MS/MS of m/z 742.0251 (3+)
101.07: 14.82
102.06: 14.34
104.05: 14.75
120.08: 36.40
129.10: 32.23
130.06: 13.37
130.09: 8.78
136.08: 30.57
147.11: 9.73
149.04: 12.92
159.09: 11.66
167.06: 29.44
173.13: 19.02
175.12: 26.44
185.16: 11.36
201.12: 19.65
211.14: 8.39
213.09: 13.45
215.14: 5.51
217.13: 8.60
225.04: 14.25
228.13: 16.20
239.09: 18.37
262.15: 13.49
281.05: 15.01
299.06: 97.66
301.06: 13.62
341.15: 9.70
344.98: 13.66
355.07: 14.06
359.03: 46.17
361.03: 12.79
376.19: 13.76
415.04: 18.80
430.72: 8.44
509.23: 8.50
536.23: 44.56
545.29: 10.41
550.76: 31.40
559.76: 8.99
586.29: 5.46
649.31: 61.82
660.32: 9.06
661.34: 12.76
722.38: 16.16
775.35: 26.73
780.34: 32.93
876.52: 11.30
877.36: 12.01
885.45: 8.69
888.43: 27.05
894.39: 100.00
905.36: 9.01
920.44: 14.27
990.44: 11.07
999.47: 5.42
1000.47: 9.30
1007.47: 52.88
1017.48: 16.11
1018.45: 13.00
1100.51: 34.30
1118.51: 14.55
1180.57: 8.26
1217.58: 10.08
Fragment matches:
175.12  y1
262.15  y2
376.19  y3
536.23  y4
649.31  y5
780.34  y6
894.39  y7
1007.47  y8
545.29  b5
660.32  b6
775.35  b7
888.43  b8
1017.48  b9
509.23  b9++
1118.51  b10
559.76  b10++
1217.58  b11
877.36  y7-NH3
990.44  y8-NH3
999.47  b9-H2O
1100.51  b10-H2O
550.76  b10-H2O++
173.13  int. TV-CO
201.12  int. TV
228.13  int. IN
102.06  imm(E)
104.05  imm(M)
Peptide candidates: {"TSN[Deamidated]KIDDIETVINMLC[Carbamidomethyl]NSR": "99%"}
Taxon: Homo sapiens

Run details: Sample species: Homo sapiens. The protease here was trypsin. The experiment used HCD for fragmentation.